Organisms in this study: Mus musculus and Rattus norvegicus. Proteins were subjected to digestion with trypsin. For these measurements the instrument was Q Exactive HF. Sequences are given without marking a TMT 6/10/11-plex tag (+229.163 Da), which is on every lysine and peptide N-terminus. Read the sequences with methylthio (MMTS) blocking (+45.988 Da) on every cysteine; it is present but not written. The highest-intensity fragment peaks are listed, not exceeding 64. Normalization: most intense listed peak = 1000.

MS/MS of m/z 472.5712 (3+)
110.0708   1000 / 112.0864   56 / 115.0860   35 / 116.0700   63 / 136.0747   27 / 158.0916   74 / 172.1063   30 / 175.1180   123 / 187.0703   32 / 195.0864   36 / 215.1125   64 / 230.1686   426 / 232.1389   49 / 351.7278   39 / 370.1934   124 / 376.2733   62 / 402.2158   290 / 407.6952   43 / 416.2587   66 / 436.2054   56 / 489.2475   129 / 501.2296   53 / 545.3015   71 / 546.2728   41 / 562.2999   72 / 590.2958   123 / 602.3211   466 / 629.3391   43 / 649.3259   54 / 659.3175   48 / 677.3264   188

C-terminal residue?
Arginine, written R.

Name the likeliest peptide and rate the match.
GDSTSHGEIAGR, 99%

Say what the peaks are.
110.0708 = imm H, 112.0864 = imm R-NH3, 158.0916 = y1-NH3, 175.1180 = y1, 187.0703 = int. GE, 195.0864 = int. HG, 215.1125 = y2-NH3, 230.1686 = intact tag, 232.1389 = y2, 370.1934 = y7(2+), 402.2158 = b2, 407.6952 = b6(2+), 416.2587 = y4, 436.2054 = b7(2+), 489.2475 = b3, 545.3015 = y5, 562.2999 = a4, 590.2958 = b4, 602.3211 = y6, 659.3175 = b5-H2O, 677.3264 = b5

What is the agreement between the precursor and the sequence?
From the calculated m/z, 472.5741, an error of -6.1 ppm follows.

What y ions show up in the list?
y1, y2, y4, y5, y6 and y7.

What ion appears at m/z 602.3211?
Assignment for m/z 602.3211: y6, i.e. the last 6 residues (GEIAGR), charge 1+.